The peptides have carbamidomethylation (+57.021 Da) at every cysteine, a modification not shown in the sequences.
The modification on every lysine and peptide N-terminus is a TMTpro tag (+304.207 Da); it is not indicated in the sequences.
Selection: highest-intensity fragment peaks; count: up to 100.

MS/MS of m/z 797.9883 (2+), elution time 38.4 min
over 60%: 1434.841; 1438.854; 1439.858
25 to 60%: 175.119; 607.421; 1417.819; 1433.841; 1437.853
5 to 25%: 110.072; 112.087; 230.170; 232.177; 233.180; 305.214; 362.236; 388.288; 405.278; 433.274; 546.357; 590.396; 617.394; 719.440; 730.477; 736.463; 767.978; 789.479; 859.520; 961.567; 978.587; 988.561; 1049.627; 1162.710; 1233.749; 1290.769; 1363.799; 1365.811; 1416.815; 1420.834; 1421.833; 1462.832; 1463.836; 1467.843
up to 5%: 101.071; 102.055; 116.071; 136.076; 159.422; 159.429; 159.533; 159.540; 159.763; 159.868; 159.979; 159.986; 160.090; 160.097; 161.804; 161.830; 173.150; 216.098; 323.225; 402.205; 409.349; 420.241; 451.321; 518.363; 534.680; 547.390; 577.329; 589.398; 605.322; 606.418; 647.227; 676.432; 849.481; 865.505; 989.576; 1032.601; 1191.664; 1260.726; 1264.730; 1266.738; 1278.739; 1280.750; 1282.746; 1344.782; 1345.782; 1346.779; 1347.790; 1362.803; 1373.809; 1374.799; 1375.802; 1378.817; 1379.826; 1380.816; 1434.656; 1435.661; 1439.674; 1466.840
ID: GALALEEKR, probability 99%
Molecular formula: C58[13C]14H125N15[15N]4O20
Theoretical neutral mass: 1593.9699 Da
Share of listed intensity explained: 29%
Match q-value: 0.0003
Protein's organism: Homo sapiens
Stretches of unproven order: none
Ion assignments: E immonium 102.06; R-17 immonium 112.09; y1 175.12; cleaved tag 305.21; b1 362.24; a2 405.28; b2 433.27; a3 518.36; b3 546.36; a4 589.40; y2-17 590.40; y2 607.42; b4 617.39; y3-17 719.44; b5 730.48; y3 736.46; prec-17(2+) 789.48; b6 859.52; y4 865.51; y5-17 961.57; y5 978.59; b7 988.56; y6-17 1032.60; y6 1049.63; y7 1162.71; y8 1233.75

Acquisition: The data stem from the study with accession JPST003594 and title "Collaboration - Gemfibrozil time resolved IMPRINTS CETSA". organism=Homo sapiens. Conditions of this sample: strain: PC3; fraction: 12. Enzymatic digestion was performed using trypsin. The mass spectrometer used was Q Exactive, with HCD as the fragmentation method.